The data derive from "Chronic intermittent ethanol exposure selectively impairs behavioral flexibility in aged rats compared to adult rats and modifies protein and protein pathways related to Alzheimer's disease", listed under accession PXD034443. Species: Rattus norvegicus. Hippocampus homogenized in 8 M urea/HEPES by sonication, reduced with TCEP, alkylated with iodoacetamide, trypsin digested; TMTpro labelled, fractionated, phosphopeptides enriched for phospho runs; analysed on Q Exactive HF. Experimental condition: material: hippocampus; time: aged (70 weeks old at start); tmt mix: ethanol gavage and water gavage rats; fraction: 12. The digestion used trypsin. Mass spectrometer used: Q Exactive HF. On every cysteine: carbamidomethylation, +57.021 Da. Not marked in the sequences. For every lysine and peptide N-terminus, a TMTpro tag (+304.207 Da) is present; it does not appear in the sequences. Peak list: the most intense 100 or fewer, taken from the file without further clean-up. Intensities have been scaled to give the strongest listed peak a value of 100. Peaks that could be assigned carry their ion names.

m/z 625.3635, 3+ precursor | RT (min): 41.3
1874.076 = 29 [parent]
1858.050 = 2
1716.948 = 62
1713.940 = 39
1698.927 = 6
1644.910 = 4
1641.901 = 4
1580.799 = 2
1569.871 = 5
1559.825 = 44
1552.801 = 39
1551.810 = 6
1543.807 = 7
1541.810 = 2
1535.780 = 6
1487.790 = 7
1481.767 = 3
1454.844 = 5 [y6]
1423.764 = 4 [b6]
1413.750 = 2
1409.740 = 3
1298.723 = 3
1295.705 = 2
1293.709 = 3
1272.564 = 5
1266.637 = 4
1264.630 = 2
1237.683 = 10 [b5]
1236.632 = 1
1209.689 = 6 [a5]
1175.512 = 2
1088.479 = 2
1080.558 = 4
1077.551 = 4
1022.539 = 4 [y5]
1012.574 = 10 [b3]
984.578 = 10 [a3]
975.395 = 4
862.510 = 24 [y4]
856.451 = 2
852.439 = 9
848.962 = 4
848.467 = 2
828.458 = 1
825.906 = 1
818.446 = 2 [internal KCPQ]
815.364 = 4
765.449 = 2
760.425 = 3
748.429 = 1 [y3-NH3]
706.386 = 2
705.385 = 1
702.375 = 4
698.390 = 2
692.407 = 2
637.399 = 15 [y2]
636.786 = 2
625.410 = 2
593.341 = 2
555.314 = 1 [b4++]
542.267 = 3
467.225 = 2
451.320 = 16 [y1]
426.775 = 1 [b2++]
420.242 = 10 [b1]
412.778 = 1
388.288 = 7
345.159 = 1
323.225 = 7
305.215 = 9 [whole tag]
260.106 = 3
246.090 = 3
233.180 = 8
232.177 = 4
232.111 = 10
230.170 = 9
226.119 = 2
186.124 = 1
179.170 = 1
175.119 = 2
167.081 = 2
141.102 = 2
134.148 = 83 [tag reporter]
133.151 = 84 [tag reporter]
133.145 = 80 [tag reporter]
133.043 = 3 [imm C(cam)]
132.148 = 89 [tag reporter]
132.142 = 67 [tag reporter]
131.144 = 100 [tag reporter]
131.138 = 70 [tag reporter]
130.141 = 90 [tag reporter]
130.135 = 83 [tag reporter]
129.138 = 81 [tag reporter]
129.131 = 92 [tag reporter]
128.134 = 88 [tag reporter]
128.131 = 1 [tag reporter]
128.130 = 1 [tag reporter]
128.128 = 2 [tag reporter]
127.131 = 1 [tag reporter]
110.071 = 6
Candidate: DKCPQWK
Assignment confidence: near certain
Molecular formula: C66[13C]21H139N15[15N]6O21S
Error: -0.8 ppm
Backbone bonds with an ion: 6 of 6
Protein match: H(+)/Cl(-) exchange transporter 3 (Clcn3, P51792)
Location: 185-191
Species: Rattus norvegicus
Measured neutral mass: 1873.069 Da
Order taken from the database: none